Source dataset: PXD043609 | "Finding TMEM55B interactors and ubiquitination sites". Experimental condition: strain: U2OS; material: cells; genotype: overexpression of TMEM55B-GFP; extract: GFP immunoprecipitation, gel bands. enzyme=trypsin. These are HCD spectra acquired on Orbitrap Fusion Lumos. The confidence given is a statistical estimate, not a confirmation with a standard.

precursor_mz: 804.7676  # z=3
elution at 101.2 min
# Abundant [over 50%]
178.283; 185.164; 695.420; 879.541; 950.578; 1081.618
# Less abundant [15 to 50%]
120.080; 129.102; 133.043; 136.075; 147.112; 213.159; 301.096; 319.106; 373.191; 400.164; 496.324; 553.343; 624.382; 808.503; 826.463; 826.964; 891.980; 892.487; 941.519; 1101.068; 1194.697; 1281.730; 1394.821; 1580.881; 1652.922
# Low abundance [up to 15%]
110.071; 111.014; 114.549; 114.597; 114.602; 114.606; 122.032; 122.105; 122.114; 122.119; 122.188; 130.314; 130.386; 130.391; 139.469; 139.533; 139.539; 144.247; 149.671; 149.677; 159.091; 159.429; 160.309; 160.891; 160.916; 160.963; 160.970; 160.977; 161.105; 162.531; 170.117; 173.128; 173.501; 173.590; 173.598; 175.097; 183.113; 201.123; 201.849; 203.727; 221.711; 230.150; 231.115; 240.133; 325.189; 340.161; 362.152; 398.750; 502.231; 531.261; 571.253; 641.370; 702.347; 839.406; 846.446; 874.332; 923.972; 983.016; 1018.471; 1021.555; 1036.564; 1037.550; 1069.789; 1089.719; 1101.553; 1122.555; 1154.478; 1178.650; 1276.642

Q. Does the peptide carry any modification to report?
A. Yes, the peptide bears carbamidomethylation on C3.

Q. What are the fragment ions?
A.
110.071 → immonium H
129.102 → y1-H2O
133.043 → immonium C(cam)
147.112 → y1
173.128 → int(TV-CO)
183.113 → int(TV-H2O)
185.164 → a2
201.123 → int(TV)
213.159 → b2
231.115 → int(VM)
301.096 → int(C(cam)GT-H2O)
319.106 → int(C(cam)GT)
373.191 → b3
496.324 → y4
531.261 → b5
553.343 → y5
624.382 → y6
641.370 → y13 2+
695.420 → y7
808.503 → y8
826.463 → y17 2+
826.964 → y17 2+ iso1
879.541 → y9
891.980 → y18 2+
892.487 → y18 2+ iso1
941.519 → y19 2+
950.578 → y10
1018.471 → b10
1081.618 → y11
1194.697 → y12
1281.730 → y13
1394.821 → y14
1580.881 → y16

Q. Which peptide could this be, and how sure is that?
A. IVC(cam)GTVMAGELSLMAALAAGHLVK, secure

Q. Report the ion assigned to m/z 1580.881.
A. The identity of the m/z 1580.881 peak is y16: the last 16 residues (GELSLMAALAAGHLVK), charge 1+.